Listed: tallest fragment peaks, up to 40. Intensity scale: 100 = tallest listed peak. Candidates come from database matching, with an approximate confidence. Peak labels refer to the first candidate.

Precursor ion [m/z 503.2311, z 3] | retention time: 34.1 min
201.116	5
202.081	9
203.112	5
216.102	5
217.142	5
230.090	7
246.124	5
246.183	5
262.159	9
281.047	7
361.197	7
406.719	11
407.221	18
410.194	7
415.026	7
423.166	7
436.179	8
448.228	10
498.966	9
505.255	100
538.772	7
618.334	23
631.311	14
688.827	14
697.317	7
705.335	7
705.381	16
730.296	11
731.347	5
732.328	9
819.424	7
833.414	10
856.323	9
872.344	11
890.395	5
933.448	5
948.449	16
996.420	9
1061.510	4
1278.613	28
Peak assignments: 361.197 (y2+); 448.228 (y3+); 505.255 (y4+); 618.334 (y5+); 705.381 (y6+); 833.414 (y7+); 948.449 (y8+); 538.772 (y9++); 1278.613 (y11+); 697.317 (y12++); 216.102 (y3-NH3++); 872.344 (b8-H2O+); 202.081 (a2+)
Leading candidate: NDSDKDQSLGSWR 99%
Formula: C61H94N20O25
Precursor mass error: +1.0 ppm
Explained intensity: 54%
Backbone bonds with an ion: 10 of 12
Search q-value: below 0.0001

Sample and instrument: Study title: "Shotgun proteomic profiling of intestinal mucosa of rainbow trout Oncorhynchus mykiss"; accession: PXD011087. In terms of species, the sample is from Oncorhynchus mykiss. Rainbow trout were bath-exposed to Yersinia ruckeri biotype 1 (CSF007-82) or biotype 2 (A7959-11), or mock-exposed to sterile broth, and the posterior intestinal mucosa was sampled to profile proteome changes. Pools of three fish form three biological replicates per group; these runs are the information-dependent acquisition runs at 3 days post exposure. Conditions of this sample: material: posterior intestinal mucosa; treatment: mock exposure (sterile tryptic soya broth); time: 3 days post exposure; extract: FASP tryptic digest. The digest was prepared with trypsin. Acquired on TripleTOF 5600.